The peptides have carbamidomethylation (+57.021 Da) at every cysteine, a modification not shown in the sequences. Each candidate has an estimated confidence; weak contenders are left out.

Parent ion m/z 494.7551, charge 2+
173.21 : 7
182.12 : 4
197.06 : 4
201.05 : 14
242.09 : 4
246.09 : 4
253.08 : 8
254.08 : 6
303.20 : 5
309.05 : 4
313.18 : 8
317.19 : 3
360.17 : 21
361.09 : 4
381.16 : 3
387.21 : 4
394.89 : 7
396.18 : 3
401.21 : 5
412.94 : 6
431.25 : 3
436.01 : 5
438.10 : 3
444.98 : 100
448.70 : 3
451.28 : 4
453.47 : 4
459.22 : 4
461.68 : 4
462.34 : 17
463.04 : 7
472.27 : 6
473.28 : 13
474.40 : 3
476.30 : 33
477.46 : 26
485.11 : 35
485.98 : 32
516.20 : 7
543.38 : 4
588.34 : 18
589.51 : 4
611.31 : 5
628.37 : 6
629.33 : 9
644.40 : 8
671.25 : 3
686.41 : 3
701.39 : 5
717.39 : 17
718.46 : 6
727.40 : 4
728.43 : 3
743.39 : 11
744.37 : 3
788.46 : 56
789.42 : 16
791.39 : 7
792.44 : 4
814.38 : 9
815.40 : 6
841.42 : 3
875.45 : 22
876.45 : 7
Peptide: ISAEDLGGAR
Confidence: firm, 99%
Other contenders: none
PTMs: none; Molecular formula: C40H69N13O16; Error: -2.9 ppm; Share of listed intensity explained: 40%; Bond coverage: 9 of 9; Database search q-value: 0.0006; Residues the ladder does not order: none
Peak assignments: 173.21 -> a(2), 201.05 -> b(2), 246.09 -> y(2), 303.20 -> y(3), 360.17 -> y(4), 361.09 -> y(4) iso1, 401.21 -> b(4), 473.28 -> y(5), 474.40 -> y(5) iso1, 516.20 -> b(5), 588.34 -> y(6), 589.51 -> y(6) iso1, 611.31 -> b(6)-H2O, 629.33 -> b(6), 686.41 -> b(7), 717.39 -> y(7), 718.46 -> y(7) iso1, 743.39 -> b(8), 744.37 -> b(8) iso1, 788.46 -> y(8), 789.42 -> y(8) iso1, 814.38 -> b(9), 875.45 -> y(9), 876.45 -> y(9) iso1

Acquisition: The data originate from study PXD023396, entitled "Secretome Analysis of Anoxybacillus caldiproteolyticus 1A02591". This one is from Thermaerobacillus caldiproteolyticus. Conditions of this sample: strain: 1A02591; material: culture supernatant (secretome); medium: casein medium (0.3% casein, 0.2% yeast extract, artificial seawater, pH 7.5); time: 12 h growth at 55°C; extract: TCA/acetone precipitated proteins, trypsin digest; genome: JAEILW000000000. The proteins were cleaved with trypsin. Acquired on LTQ Orbitrap Elite with CID. MS2 resolution: low (0.5 m/z tolerance).